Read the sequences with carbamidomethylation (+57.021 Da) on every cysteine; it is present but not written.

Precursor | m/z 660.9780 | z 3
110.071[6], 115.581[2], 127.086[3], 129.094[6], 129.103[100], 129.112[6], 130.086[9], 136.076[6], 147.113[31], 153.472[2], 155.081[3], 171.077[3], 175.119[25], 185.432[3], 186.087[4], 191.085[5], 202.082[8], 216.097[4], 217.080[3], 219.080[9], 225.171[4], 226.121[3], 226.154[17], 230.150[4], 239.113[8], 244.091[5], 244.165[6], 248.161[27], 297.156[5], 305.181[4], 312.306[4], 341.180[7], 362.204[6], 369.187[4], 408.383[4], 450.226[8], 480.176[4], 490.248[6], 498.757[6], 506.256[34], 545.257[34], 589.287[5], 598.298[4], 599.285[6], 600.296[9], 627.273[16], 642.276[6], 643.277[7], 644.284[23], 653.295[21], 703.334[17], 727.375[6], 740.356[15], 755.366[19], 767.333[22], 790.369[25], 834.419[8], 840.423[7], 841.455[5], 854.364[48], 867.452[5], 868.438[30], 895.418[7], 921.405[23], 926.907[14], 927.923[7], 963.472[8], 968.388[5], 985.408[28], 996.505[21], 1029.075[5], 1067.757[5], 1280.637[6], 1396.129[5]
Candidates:
1) KPDREEIQMSNM(+15.99)GSNTK | 99%
Formula: C78H133N25O31S2
Precursor error: +4.1 ppm
Share of listed intensity explained: 64%
Source protein: Catenin delta-1 (CTNND1, O60716)
Location: 882-898
Organism: Homo sapiens
Measured neutral mass: 1979.912 Da
Order not shown by the fragments: R4-E6, I7-Q8, G13-S14
Ion assignments:
- y1-H2O, 129.103
- y8, 854.364
- y5, 506.256
- y1, 147.113
- y9, 985.408
- y2, 248.161
- y8-CH4SO, 790.369
- y9-CH4SO, 921.405
- y7, 767.333
- b8, 996.505
- y6, 653.295
- b6, 755.366
- b2, 226.154
- y7-CH4SO, 703.334
- PDREE internal, 627.273
- PDREEI internal, 740.356
- y16²⁺, 926.907
- MS internal, 219.080
- y1-NH3, 130.086
- SN internal, 202.082
- b3, 341.180
- b8²⁺, 498.757
- R immonium, 129.112
- b10-NH3²⁺, 599.285
- a6, 727.375
- b8-NH3²⁺, 490.248
- y3, 362.204
- MS-CO internal, 191.085
- y2-H2O, 230.150
- PDR internal, 369.187
- NT internal, 216.097

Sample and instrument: The sample was taken from Homo sapiens. Proteins were digested with trypsin. Fragmented by HCD.